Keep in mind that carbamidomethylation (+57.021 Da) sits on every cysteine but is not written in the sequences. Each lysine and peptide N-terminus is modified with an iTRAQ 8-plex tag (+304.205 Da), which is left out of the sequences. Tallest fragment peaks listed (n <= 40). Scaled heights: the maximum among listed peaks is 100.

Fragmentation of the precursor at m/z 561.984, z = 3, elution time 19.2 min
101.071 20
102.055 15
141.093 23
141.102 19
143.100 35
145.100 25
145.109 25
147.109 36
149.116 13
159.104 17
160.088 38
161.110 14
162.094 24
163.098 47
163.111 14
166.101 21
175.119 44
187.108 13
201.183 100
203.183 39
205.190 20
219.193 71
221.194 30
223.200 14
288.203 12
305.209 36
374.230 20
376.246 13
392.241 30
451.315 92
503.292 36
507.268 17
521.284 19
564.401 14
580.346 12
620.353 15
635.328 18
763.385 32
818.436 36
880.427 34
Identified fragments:
y(1)	451.315
y(2)	564.401
b(1)	392.241
b(2)	521.284
b(3)	635.328
b(4)	763.385
imm Q	101.071
imm E	102.055
tag ion	305.209
Putative peptide: SENQVEEIK
Estimated probability: 99%
Modifications: only the fixed ones; Formula: C58[13C]14H122N18[15N]2O25; Intensity explained: 24%; Bond coverage: 6 of 8; Protein match: Ribonuclease II (MAE_46880, B0JUR2); Residues: 133-141; Neutral mass: 1682.930 Da; Order not fixed by the main ion series: V5-E7

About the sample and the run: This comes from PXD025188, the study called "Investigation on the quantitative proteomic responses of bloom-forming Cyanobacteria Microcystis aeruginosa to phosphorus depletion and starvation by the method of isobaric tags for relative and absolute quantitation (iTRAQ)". The sample material stems from Microcystis aeruginosa. Recorded for this sample: strain: FACHB-905; material: cells; medium: BG-11 with varied phosphorus; time: 7 days; mixed conditions: phosphorus 5.4 mg/L (2 replicates), 0.054 mg/L (3 replicates), 0 mg/L (3 replicates); fraction: SCX fraction 7. Digest: trypsin. Spectra were recorded on Q Exactive HF using HCD fragmentation.